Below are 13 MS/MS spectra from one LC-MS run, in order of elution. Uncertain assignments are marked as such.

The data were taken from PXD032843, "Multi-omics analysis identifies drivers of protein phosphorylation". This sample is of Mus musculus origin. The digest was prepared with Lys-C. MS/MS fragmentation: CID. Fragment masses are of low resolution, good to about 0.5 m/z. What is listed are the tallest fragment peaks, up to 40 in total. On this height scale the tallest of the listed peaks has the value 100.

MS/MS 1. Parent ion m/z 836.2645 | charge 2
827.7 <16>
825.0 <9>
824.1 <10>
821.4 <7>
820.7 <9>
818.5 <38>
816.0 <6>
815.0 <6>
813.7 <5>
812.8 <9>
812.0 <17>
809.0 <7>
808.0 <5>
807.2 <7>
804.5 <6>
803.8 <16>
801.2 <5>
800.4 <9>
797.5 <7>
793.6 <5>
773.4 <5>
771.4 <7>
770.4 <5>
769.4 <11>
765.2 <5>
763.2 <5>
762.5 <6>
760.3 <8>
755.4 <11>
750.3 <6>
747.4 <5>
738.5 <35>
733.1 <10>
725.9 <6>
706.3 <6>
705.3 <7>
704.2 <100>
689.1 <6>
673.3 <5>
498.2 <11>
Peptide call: unassigned

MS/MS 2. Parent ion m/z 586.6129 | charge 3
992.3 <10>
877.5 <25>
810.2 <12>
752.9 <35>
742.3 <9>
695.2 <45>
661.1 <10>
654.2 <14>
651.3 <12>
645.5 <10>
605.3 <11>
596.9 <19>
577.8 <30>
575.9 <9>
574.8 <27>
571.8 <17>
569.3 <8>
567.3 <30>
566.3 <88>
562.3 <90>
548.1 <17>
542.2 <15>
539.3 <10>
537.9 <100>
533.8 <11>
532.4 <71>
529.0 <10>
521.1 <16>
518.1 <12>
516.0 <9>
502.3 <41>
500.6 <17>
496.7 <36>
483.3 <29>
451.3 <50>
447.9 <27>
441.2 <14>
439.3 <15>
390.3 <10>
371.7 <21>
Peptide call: [TMTpro]-NS[Phospho]YQDAEDK[TMTpro] (0.99)
Calculated mass: 1756.8166 Da
Protein: Caldesmon 1 (Cald1, E9QA15)
Taxon: Mus musculus
What each peak is:
992.3 <10> b5
877.5 <25> b4
810.2 <12> n/a
752.9 <35> n/a
742.3 <9> n/a
695.2 <45> y3
661.1 <10> n/a
654.2 <14> b8++
651.3 <12> b3-H3PO4
645.5 <10> n/a
605.3 <11> b8-H3PO4++
596.9 <19> b7++
577.8 <30> n/a
575.9 <9> n/a
574.8 <27> n/a
571.8 <17> n/a
569.3 <8> n/a
567.3 <30> y2 M+1
566.3 <88> y2
562.3 <90> n/a
548.1 <17> n/a
542.2 <15> n/a
539.3 <10> n/a
537.9 <100> n/a
533.8 <11> n/a
532.4 <71> b6++
529.0 <10> n/a
521.1 <16> n/a
518.1 <12> n/a
516.0 <9> n/a
502.3 <41> n/a
500.6 <17> n/a
496.7 <36> b5++
483.3 <29> b6-H3PO4++
451.3 <50> y1
447.9 <27> b5-H3PO4++
441.2 <14> y5++
439.3 <15> b4++
390.3 <10> b4-H3PO4++
371.7 <21> n/a

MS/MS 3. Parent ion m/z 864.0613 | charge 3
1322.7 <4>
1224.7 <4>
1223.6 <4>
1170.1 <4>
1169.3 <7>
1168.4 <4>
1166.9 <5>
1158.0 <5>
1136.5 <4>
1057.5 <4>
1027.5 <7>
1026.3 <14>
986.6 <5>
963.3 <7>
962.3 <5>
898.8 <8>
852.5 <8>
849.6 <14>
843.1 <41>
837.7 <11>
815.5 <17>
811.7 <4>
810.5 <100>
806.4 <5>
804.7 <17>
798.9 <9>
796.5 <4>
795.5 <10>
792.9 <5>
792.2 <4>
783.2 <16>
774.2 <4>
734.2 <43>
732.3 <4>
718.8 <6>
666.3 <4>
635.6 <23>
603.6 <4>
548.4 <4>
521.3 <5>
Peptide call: [TMTpro]-TDNEM[Oxidation]DSRPS[Phospho]FDETNK[TMTpro] (0.70) / [TMTpro]-TDNEM[Oxidation]DS[Phospho]RPSFDETNK[TMTpro] (0.15) / other (0.15)
Protein: Ileal sodium/bile acid cotransporter (Slc10a2, P70172)
Taxon: Mus musculus
What each peak is under the best match:
1322.7 <4> n/a
1224.7 <4> y7
1223.6 <4> y8-H3PO4
1170.1 <4> n/a
1169.3 <7> n/a
1168.4 <4> n/a
1166.9 <5> n/a
1158.0 <5> n/a
1136.5 <4> n/a
1057.5 <4> y6
1027.5 <7> b6 M+1
1026.3 <14> b6
986.6 <5> y14-H3PO4++
963.3 <7> n/a
962.3 <5> n/a
898.8 <8> b12++
852.5 <8> n/a
849.6 <14> b12-H3PO4++
843.1 <41> n/a
837.7 <11> n/a
815.5 <17> n/a
811.7 <4> n/a
810.5 <100> n/a
806.4 <5> n/a
804.7 <17> n/a
798.9 <9> n/a
796.5 <4> y4 M+1
795.5 <10> y4
792.9 <5> n/a
792.2 <4> b11-H3PO4++
783.2 <16> y10++
774.2 <4> n/a
734.2 <43> y10-H3PO4++
732.3 <4> n/a
718.8 <6> n/a
666.3 <4> y3
635.6 <23> b8++
603.6 <4> n/a
548.4 <4> y2-NH3
521.3 <5> b2

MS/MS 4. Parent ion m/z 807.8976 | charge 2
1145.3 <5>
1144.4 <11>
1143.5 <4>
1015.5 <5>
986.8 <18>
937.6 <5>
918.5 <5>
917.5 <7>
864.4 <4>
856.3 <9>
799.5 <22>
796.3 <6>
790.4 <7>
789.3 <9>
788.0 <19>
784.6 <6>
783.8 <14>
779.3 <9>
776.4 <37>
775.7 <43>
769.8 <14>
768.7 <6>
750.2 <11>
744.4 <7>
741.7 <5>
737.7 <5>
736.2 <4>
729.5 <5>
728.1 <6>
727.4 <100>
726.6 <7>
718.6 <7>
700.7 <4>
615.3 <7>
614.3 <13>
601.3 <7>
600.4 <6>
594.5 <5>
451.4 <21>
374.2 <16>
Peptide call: unassigned

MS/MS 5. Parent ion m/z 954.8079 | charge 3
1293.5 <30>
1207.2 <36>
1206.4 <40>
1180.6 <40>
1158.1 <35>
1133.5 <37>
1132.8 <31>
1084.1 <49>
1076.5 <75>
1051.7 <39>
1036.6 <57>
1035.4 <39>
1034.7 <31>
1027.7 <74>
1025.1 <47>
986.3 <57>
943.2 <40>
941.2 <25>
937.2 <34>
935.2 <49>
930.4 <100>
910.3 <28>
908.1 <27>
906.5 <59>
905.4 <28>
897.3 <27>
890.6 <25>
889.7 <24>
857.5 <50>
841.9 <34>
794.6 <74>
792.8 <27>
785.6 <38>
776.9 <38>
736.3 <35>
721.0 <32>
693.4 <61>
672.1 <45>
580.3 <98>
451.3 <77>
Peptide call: [TMTpro]-IMGS[Phospho]QSHLSDEIEEQTLEK[TMTpro] (0.50) / [TMTpro]-IMGSQSHLS[Phospho]DEIEEQTLEK[TMTpro] (0.35) / [TMTpro]-IMGSQS[Phospho]HLSDEIEEQTLEK[TMTpro] (0.15)
Protein: V-type proton ATPase subunit G 3 (Atp6v1g3, Q8BMC1)
Taxon: Mus musculus
What each peak is under the best match:
1293.5 <30> y8
1207.2 <36> n/a
1206.4 <40> b18++
1180.6 <40> y7
1158.1 <35> n/a
1133.5 <37> n/a
1132.8 <31> n/a
1084.1 <49> n/a
1076.5 <75> n/a
1051.7 <39> y6
1036.6 <57> n/a
1035.4 <39> b15++
1034.7 <31> n/a
1027.7 <74> n/a
1025.1 <47> n/a
986.3 <57> b15-H3PO4++
943.2 <40> n/a
941.2 <25> n/a
937.2 <34> n/a
935.2 <49> n/a
930.4 <100> n/a
910.3 <28> n/a
908.1 <27> n/a
906.5 <59> b13++
905.4 <28> y5-NH3
897.3 <27> b13-H2O++
890.6 <25> b6-H3PO4
889.7 <24> n/a
857.5 <50> b13-H3PO4++
841.9 <34> b12++
794.6 <74> y4
792.8 <27> b12-H3PO4++
785.6 <38> b11++
776.9 <38> n/a
736.3 <35> b11-H3PO4++
721.0 <32> b10++
693.4 <61> y3
672.1 <45> b10-H3PO4++
580.3 <98> y2
451.3 <77> y1

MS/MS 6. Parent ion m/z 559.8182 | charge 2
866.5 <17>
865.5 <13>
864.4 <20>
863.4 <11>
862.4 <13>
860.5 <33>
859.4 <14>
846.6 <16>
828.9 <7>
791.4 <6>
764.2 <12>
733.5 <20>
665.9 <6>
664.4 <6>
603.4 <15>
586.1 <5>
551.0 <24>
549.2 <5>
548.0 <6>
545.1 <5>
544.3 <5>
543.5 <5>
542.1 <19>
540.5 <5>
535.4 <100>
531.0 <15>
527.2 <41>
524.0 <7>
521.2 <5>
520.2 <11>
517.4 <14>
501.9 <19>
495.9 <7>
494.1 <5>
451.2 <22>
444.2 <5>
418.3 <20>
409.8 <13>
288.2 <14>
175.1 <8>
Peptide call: no peptide assigned

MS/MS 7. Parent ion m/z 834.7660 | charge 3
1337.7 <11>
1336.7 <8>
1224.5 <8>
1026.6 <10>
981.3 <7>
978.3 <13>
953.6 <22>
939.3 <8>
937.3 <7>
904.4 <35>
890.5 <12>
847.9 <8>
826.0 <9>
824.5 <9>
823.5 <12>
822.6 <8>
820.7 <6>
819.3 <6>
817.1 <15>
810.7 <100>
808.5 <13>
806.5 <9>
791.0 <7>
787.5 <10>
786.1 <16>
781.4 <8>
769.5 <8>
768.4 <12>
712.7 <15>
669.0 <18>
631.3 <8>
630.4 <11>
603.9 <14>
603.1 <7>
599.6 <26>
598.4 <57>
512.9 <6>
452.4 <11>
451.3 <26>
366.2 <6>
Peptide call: [TMTpro]-M[Oxidation]LENQSSLLSGSS[Phospho]GIFK[TMTpro] (0.40) / [TMTpro]-M[Oxidation]LENQSSLLSGS[Phospho]SGIFK[TMTpro] (0.35) / [TMTpro]-M[Oxidation]LENQSSLLS[Phospho]GSSGIFK[TMTpro] (0.10)
Protein: Monocarboxylate transporter 10 (Slc16a10, Q3U9N9)
Taxon: Mus musculus
What each peak is under the best match:
1337.7 <11> n/a
1336.7 <8> b9
1224.5 <8> n/a
1026.6 <10> n/a
981.3 <7> y7-H3PO4
978.3 <13> n/a
953.6 <22> n/a
939.3 <8> n/a
937.3 <7> n/a
904.4 <35> n/a
890.5 <12> n/a
847.9 <8> n/a
826.0 <9> n/a
824.5 <9> n/a
823.5 <12> n/a
822.6 <8> n/a
820.7 <6> n/a
819.3 <6> b13-H3PO4++
817.1 <15> n/a
810.7 <100> n/a
808.5 <13> b4
806.5 <9> n/a
791.0 <7> n/a
787.5 <10> n/a
786.1 <16> n/a
781.4 <8> n/a
769.5 <8> y4 M+1
768.4 <12> y4
712.7 <15> b10++
669.0 <18> b9++
631.3 <8> n/a
630.4 <11> n/a
603.9 <14> n/a
603.1 <7> n/a
599.6 <26> n/a
598.4 <57> y2
512.9 <6> n/a
452.4 <11> n/a
451.3 <26> y1
366.2 <6> n/a

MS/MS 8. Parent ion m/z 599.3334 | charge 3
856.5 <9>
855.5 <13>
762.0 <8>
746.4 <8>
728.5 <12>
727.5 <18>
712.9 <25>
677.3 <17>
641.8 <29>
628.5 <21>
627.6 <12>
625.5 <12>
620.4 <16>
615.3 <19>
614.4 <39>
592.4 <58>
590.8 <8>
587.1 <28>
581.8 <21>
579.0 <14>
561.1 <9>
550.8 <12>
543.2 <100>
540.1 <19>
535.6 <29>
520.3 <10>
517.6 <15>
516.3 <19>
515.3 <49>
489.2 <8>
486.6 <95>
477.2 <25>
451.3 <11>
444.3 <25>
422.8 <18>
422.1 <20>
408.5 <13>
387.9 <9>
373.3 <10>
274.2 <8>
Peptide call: none found

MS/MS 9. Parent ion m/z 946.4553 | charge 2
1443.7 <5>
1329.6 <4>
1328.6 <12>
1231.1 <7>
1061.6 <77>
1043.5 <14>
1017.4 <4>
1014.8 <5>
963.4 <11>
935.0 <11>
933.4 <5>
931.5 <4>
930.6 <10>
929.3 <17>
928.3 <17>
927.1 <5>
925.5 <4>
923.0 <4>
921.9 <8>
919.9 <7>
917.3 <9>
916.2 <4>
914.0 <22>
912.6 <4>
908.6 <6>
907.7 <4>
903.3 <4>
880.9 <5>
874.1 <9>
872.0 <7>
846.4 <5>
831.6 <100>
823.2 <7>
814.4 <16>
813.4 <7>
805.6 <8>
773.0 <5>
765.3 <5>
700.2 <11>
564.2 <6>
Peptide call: [TMTpro]-NLS[Phospho]FTNPGLDTTDL (0.90)
Calculated mass: 1890.8937 Da
Protein: Cadherin-related family member 2 (Cdhr2, E9Q7P9)
Taxon: Mus musculus
What each peak is:
1443.7 <5> b10
1329.6 <4> b9 M+1
1328.6 <12> b9
1231.1 <7> n/a
1061.6 <77> b6
1043.5 <14> b6-H2O
1017.4 <4> n/a
1014.8 <5> n/a
963.4 <11> b6-H3PO4
935.0 <11> n/a
933.4 <5> n/a
931.5 <4> b5-NH3 M+1
930.6 <10> b5-NH3
929.3 <17> n/a
928.3 <17> y9-NH3
927.1 <5> n/a
925.5 <4> n/a
923.0 <4> n/a
921.9 <8> n/a
919.9 <7> n/a
917.3 <9> n/a
916.2 <4> n/a
914.0 <22> n/a
912.6 <4> n/a
908.6 <6> n/a
907.7 <4> n/a
903.3 <4> n/a
880.9 <5> n/a
874.1 <9> n/a
872.0 <7> n/a
846.4 <5> b4
831.6 <100> y8
823.2 <7> n/a
814.4 <16> n/a
813.4 <7> y8-H2O
805.6 <8> n/a
773.0 <5> n/a
765.3 <5> n/a
700.2 <11> n/a
564.2 <6> y5

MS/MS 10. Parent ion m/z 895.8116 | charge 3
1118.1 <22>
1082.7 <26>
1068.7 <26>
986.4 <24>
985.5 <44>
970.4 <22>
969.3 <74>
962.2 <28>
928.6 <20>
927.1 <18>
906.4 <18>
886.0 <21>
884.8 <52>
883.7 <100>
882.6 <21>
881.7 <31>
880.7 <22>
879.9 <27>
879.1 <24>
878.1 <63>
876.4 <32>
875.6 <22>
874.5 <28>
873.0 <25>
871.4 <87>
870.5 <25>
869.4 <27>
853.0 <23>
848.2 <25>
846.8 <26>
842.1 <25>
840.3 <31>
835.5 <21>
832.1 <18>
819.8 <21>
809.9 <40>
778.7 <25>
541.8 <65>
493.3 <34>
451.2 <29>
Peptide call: [TMTpro]-YFPSGIPLLSGS[Phospho]PPPPENK[TMTpro] (0.60) / [TMTpro]-YFPSGIPLLS[Phospho]GSPPPPENK[TMTpro] (0.20) / other (0.20)
What each peak is under the best match:
1118.1 <22> b18++
1082.7 <26> y7
1068.7 <26> n/a
986.4 <24> y6 M+1
985.5 <44> y6
970.4 <22> b6 M+1
969.3 <74> b6
962.2 <28> n/a
928.6 <20> n/a
927.1 <18> n/a
906.4 <18> n/a
886.0 <21> n/a
884.8 <52> n/a
883.7 <100> n/a
882.6 <21> n/a
881.7 <31> n/a
880.7 <22> n/a
879.9 <27> n/a
879.1 <24> n/a
878.1 <63> n/a
876.4 <32> n/a
875.6 <22> n/a
874.5 <28> n/a
873.0 <25> n/a
871.4 <87> n/a
870.5 <25> n/a
869.4 <27> n/a
853.0 <23> n/a
848.2 <25> n/a
846.8 <26> n/a
842.1 <25> b13-H2O++
840.3 <31> n/a
835.5 <21> n/a
832.1 <18> n/a
819.8 <21> n/a
809.9 <40> y13-H3PO4++ or y12++
778.7 <25> n/a
541.8 <65> y7++
493.3 <34> y6++
451.2 <29> y1

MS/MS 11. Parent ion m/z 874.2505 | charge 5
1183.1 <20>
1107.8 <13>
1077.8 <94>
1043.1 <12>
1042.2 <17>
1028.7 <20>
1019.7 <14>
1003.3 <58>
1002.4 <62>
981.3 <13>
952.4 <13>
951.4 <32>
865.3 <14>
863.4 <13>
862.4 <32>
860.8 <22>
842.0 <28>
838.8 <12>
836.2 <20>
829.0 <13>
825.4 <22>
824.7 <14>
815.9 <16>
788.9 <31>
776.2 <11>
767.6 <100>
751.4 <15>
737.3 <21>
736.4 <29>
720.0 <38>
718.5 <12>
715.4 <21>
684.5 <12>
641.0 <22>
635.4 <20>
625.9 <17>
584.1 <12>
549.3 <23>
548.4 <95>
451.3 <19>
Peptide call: [TMTpro]-GEDLDFWLSTT[Phospho]PPPAAAPIPAPSTEELAASTITSPK[TMTpro] (0.30) / [TMTpro]-GEDLDFWLS[Phospho]TTPPPAAAPIPAPSTEELAASTITSPK[TMTpro] (0.10) / [TMTpro]-GEDLDFWLST[Phospho]TPPPAAAPIPAPSTEELAASTITSPK[TMTpro] (0.10) / other (0.50)
What each peak is under the best match:
1183.1 <20> n/a
1107.8 <13> y19++
1077.8 <94> n/a
1043.1 <12> n/a
1042.2 <17> n/a
1028.7 <20> n/a
1019.7 <14> n/a
1003.3 <58> n/a
1002.4 <62> y17++
981.3 <13> b6
952.4 <13> n/a
951.4 <32> n/a
865.3 <14> n/a
863.4 <13> n/a
862.4 <32> n/a
860.8 <22> n/a
842.0 <28> n/a
838.8 <12> n/a
836.2 <20> n/a
829.0 <13> n/a
825.4 <22> n/a
824.7 <14> n/a
815.9 <16> n/a
788.9 <31> n/a
776.2 <11> n/a
767.6 <100> n/a
751.4 <15> n/a
737.3 <21> n/a
736.4 <29> y4
720.0 <38> n/a
718.5 <12> y4-H2O
715.4 <21> n/a
684.5 <12> n/a
641.0 <22> n/a
635.4 <20> y3
625.9 <17> n/a
584.1 <12> n/a
549.3 <23> y2 M+1
548.4 <95> y2
451.3 <19> y1

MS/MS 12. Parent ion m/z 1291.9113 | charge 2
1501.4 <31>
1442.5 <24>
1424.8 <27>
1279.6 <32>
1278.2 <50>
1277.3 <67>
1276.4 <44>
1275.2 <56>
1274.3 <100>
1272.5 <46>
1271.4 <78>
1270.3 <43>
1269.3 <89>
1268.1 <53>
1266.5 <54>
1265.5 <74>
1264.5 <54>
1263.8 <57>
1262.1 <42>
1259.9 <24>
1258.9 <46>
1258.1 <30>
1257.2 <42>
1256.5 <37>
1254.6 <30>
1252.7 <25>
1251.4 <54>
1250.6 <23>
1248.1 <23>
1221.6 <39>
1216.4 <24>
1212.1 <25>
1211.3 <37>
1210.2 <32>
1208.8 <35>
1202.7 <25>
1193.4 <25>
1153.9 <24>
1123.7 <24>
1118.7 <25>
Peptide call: no peptide assigned

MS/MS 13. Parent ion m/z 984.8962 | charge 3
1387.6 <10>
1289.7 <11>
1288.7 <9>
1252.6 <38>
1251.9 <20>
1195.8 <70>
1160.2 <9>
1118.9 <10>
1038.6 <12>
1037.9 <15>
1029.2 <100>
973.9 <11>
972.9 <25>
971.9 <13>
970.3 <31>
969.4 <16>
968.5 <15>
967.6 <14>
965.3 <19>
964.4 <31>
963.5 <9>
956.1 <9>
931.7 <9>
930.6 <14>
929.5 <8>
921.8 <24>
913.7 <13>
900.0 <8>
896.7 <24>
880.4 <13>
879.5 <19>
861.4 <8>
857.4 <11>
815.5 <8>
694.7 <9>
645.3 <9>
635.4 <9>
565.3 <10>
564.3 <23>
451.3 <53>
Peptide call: [TMTpro]-EEIFGPVLVVLETETLDEAIK[TMTpro] (0.90)
Calculated mass: 2951.6604 Da
Protein: Methylmalonate-semialdehyde/malonate-semialdehyde dehydrogenase [acylating], mitochondrial (Aldh6a1, Q9EQ20)
Taxon: Mus musculus
What each peak is:
1387.6 <10> b10
1289.7 <11> n/a
1288.7 <9> b9
1252.6 <38> n/a
1251.9 <20> b20++ or y20-NH3++
1195.8 <70> y19++
1160.2 <9> n/a
1118.9 <10> n/a
1038.6 <12> n/a
1037.9 <15> b16++
1029.2 <100> n/a
973.9 <11> n/a
972.9 <25> n/a
971.9 <13> n/a
970.3 <31> n/a
969.4 <16> n/a
968.5 <15> n/a
967.6 <14> n/a
965.3 <19> n/a
964.4 <31> n/a
963.5 <9> n/a
956.1 <9> n/a
931.7 <9> n/a
930.6 <14> n/a
929.5 <8> n/a
921.8 <24> n/a
913.7 <13> n/a
900.0 <8> n/a
896.7 <24> n/a
880.4 <13> n/a
879.5 <19> y5
861.4 <8> y5-H2O
857.4 <11> n/a
815.5 <8> b12++
694.7 <9> b10++
645.3 <9> n/a
635.4 <9> y3
565.3 <10> y2 M+1
564.3 <23> y2
451.3 <53> y1